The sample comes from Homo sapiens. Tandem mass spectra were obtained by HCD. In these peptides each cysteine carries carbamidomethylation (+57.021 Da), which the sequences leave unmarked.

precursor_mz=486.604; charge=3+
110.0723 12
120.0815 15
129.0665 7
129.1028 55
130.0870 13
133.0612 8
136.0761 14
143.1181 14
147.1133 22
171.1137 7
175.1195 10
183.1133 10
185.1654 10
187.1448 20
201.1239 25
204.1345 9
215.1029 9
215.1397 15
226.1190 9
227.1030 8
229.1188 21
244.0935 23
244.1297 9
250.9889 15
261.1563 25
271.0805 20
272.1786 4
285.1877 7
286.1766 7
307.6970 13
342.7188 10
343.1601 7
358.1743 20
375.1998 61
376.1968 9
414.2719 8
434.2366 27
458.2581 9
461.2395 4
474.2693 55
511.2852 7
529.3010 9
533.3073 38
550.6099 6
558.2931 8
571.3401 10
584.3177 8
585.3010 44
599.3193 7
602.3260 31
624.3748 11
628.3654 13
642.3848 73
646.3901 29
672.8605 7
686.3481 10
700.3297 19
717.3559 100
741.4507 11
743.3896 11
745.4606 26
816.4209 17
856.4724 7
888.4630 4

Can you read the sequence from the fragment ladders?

The neutral mass of the precursor (m/z 486.604, 3+) is 1456.790 Da.

y series, C-terminal residue first, counted from water plus a proton (19.018):
y1 147.1133: +128.0955 = K
y2 204.1345: +57.0212 = G
y3 261.1563: +57.0218 = G
y4 375.1998: +114.0435 = N
y5 474.2693: +99.0695 = V
y6 602.3260: +128.0567 = Q
y7 717.3559: +115.0299 = D
y8 816.4209: +99.0650 = V
Subtracting the last y ion from MH+: 641.38 = an unread stretch

b series | from N-terminus | start H+ (1.007):
b2 229.1188: +228.1115 = possibly D + L/I, or E + V, or M + P (order not shown)
b4 458.2581: +229.1393 = possibly K + T (order not shown)
b5 571.3401: +113.0820 = L/I
b6 642.3848: +71.0447 = A
b7 741.4507: +99.0659 = V
b8 856.4724: +115.0217 = D

From these steps alone: (228.1115 Da)(229.1393 Da)LAVDQVNGGK. Leu and Ile weigh the same, so both are written L.

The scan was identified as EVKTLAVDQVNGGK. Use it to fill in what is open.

EV accounts for the 228.1115 gap (calc. 228.111).
KT accounts for the 229.1393 gap (calc. 229.143).
Total: 1456.789 Da calculated, 1456.790 Da from the precursor.

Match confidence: firm
Fragment annotation:
y7: 717.3559
b6: 642.3848
y4: 375.1998
y1-H2O: 129.1028
y5: 474.2693
y6-NH3: 585.3010
b10-H2O^2+: 533.3073
y6: 602.3260
y3: 261.1563
a2: 201.1239
internal DQ: 244.0935
y1: 147.1133
b2: 229.1188
y4-NH3: 358.1743
internal TL-CO: 187.1448
y7-NH3: 700.3297
y8: 816.4209
internal TL: 215.1397
internal AV-CO: 143.1181
y1-NH3: 130.0870
b7: 741.4507
b6-H2O: 624.3748
b5: 571.3401
internal VD: 215.1029
y2: 204.1345
y3-NH3: 244.1297
b4: 458.2581
internal KTLA: 414.2719
internal VDQ: 343.1601
b8: 856.4724
b5^2+: 286.1766
internal AV: 171.1137